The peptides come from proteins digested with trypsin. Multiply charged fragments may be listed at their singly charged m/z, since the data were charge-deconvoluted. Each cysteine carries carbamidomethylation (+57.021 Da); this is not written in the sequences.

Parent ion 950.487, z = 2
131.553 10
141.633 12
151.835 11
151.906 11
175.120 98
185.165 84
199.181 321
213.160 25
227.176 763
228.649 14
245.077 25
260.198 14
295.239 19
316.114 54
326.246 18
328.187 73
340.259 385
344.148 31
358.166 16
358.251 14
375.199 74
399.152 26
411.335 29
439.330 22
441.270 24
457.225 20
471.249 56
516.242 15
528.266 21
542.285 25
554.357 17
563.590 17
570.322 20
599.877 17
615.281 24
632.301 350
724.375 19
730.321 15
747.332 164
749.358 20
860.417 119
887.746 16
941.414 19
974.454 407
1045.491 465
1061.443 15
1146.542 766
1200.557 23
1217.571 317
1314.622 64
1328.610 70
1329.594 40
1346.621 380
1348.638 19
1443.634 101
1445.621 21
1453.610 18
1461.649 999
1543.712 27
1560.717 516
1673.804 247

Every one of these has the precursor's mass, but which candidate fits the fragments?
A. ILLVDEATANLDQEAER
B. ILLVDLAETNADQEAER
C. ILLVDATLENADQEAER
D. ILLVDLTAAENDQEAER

A, which is ILLVDEATANLDQEAER. The counts of b and y ions that match are 17 for A, 12 for B, 13 for C and 13 for D.

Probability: 99%
Marked peaks: 175.120 -> y1; 375.199 -> y3; 632.301 -> y5; 747.332 -> y6; 860.417 -> y7; 974.454 -> y8; 1045.491 -> y9; 1146.542 -> y10; 1217.571 -> y11; 1346.621 -> y12; 1461.649 -> y13; 1560.717 -> y14; 1673.804 -> y15; 227.176 -> b2; 340.259 -> b3; 439.330 -> b4; 554.357 -> b5; 615.281 -> y5-NH3; 1200.557 -> y11-NH3; 1328.610 -> y12-H2O; 1329.594 -> y12-NH3; 1443.634 -> y13-H2O; 199.181 -> a2; 411.335 -> a4; 185.165 -> internal LV-CO; 213.160 -> internal LV; 245.077 -> internal DE; 316.114 -> internal DEA; 326.246 -> internal LLV; 328.187 -> internal LVD; 344.148 -> internal VDE; 441.270 -> internal LLVD